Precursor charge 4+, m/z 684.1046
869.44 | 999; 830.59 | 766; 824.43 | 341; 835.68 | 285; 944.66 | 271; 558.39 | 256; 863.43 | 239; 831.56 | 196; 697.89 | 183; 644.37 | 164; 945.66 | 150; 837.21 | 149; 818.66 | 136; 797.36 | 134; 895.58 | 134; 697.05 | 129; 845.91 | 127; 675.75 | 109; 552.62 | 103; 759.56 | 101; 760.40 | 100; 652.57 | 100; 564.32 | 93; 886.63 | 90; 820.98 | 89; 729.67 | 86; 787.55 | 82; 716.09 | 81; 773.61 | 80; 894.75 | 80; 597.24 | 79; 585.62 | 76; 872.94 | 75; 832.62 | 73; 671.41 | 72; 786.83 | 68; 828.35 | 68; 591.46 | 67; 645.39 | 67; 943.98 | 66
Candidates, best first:
#1 KTDLADNSTKNDATNTVLAQEKEVK, probability 99%
PTMs: none
Elemental formula: C113H193N33O45
Theoretical neutral mass: 2732.3828 Da
Backbone bonds with an ion: 8 of 24
Protein: Large ribosomal subunit protein uL22 (rplV, Q4A8H6)
Protein's organism: Mesomycoplasma hyopneumoniae
Observed mass: 2732.389 Da
Annotated peaks: 644.37 [b6] | 645.39 [b6 isotope] | 652.57 [b12 2+] | 671.41 [y12-H2O 2+] | 716.09 [y13 2+] | 773.61 [y14 2+] | 828.35 [b8-NH3] | 830.59 [y15 2+] | 845.91 [b16 2+] | 869.44 [y24 3+] | 894.75 [y16 2+] | 895.58 [b17 2+] | 944.66 [y8] | 945.66 [y8 isotope]

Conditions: The study covers Mesomycoplasma hyopneumoniae J and Mesomycoplasma hyopneumoniae 7448. The study compares proteome responses to heat and oxidative stress between a pathogenic (7448) and a non-pathogenic (J) strain of Mycoplasma hyopneumoniae. Cultures of each strain were grown under control or stress conditions, with biological replicates each analysed twice by LC-MS/MS. Sample conditions: strain: 7448; treatment: control (no stress). Enzyme: trypsin. Fragmentation by CID; spectra measured on LTQ Orbitrap Elite. Fragment m/z values are accurate only to about 0.5.